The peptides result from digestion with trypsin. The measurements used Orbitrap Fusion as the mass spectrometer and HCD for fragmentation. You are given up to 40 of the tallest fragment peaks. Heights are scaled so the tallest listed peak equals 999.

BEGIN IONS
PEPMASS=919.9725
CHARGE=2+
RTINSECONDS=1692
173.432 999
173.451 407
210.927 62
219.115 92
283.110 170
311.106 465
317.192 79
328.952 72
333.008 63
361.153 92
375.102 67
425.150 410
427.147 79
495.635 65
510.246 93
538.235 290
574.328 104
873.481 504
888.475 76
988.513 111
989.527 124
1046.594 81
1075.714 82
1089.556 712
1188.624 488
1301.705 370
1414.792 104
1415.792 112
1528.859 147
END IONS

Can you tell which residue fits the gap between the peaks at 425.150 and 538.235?
The two peaks differ by 113.085; this matches leucine or isoleucine (L/I), residue mass 113.084.

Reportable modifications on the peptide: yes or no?
Yes, the peptide has oxidation on M1.

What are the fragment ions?
1089.556  y10
873.481  y8
1188.624  y11
311.106  b2
425.150  b3
1301.705  y12
538.235  b4
283.110  a2
1415.792  y13 M+1
988.513  y9
574.328  y5
1414.792  y13
361.153  b3-CH4SO
317.192  y3

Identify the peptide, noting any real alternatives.
M(+15.99)YNILVTDGIEKEAAR
Certainty: 0.99

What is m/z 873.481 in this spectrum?
Assignment for m/z 873.481: y8, i.e. the last 8 residues (GIEKEAAR), charge 1+.